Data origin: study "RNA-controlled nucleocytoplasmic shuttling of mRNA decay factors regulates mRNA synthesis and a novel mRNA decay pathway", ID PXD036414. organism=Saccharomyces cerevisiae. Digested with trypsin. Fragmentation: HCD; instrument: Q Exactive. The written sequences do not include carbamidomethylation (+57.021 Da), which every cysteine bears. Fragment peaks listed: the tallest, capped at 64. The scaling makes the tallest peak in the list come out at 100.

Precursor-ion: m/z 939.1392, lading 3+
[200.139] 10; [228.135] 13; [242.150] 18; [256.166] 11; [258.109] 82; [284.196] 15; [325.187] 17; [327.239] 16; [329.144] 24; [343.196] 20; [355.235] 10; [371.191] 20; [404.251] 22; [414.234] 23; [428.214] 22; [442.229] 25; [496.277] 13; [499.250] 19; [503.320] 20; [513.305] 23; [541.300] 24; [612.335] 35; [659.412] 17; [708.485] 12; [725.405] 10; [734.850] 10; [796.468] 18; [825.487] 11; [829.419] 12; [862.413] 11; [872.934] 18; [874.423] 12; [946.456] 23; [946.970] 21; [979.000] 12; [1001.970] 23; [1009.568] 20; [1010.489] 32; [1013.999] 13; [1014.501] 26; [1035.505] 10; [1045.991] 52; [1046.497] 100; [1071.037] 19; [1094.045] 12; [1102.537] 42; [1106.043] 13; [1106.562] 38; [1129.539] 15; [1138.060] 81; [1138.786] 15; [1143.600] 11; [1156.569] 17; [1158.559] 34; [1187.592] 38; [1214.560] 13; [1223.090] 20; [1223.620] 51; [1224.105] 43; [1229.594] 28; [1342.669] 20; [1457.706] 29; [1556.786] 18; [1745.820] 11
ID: GEAIAVAIAQM[Oxidation]STVDLASCDHGVVASVK
Estimated confidence: confident, 99%
Modified residues: oxidation on M11; Chemical formula: C118H199N33O42S2; Intensity explained: 68%; Bonds covered: 17 of 27; Protein: H/ACA ribonucleoprotein complex subunit CBF5 (CBF5, P33322); Taxon: Saccharomyces cerevisiae; Neutral mass: 2814.396 Da; Residues whose order the peaks leave open: G1-A3, A17-H21, G22-V23, A25-K28
Matched peaks:
internal AVA	242.150
internal AIA	256.166
b_3	258.109
internal IAV	284.196
a_4	343.196
internal AIAV	355.235
b_4	371.191
y_4	404.251
a_5	414.234
b_5	442.229
y_5	503.320
a_6	513.305
b_6	541.300
b_7	612.335
y_7	659.412
b_8	725.405
b_9	796.468
y_16^2+	829.419
y_17^2+	872.934
y_18^2+	946.456
y_19-NH3^2+	1001.970
y_19^2+	1010.489
y_20-CH4SO^2+	1013.999
y_20-CH4SO^2+ M+1	1014.501
y_20^2+	1045.991
y_20^2+ M+1	1046.497
y_21-NH3^2+	1094.045
y_21^2+	1102.537
y_22-NH3^2+	1129.539
y_22^2+	1138.060
b_12	1158.559
y_23^2+	1187.592
y_24^2+	1223.090
y_12	1229.594
y_13	1342.669
y_14	1457.706
y_15	1556.786